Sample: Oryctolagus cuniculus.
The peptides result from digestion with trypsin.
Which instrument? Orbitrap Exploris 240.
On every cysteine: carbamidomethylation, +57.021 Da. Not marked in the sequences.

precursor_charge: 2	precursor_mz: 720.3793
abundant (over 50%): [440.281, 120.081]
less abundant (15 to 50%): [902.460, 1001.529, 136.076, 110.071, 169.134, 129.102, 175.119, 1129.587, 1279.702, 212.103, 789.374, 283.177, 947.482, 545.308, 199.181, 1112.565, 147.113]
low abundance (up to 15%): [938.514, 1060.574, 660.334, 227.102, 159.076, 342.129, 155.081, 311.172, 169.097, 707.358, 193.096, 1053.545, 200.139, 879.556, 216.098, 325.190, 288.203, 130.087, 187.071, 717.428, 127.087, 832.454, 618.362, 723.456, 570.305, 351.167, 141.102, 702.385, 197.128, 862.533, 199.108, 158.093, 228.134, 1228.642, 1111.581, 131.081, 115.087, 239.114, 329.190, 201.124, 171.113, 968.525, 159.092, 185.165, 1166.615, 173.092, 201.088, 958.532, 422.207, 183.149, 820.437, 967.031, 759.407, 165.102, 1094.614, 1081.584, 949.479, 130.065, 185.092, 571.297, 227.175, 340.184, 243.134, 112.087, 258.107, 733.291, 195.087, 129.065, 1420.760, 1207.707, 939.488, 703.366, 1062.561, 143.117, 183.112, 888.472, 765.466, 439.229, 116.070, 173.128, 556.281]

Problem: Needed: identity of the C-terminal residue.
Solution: R (arginine).

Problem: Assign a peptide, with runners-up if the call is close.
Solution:
  GGPVQVLEDQELR | 99%

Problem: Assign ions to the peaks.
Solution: 902.460 y7; 1001.529 y8; 175.119 y1; 1129.587 y9; 212.103 b3; 789.374 y6; 283.177 a4; 545.308 y4; 1112.565 y9-NH3; 660.334 y5; 311.172 b4; 325.190 PVQ internal; 288.203 y2; 158.093 y1-NH3; 1111.581 y9-H2O; 422.207 b5-NH3; 112.087 imm R-NH3; 439.229 b5

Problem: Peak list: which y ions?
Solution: y1, y2, y4, y5, y6, y7, y8 and y9.

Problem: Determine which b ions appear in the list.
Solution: b3, b4 and b5.

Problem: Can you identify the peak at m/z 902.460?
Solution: The ion at m/z 902.460 is y7, corresponding to the last 7 residues (LEDQELR), charge 1+.

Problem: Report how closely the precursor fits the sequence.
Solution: Error +1.7 ppm vs. calculated m/z 720.3781.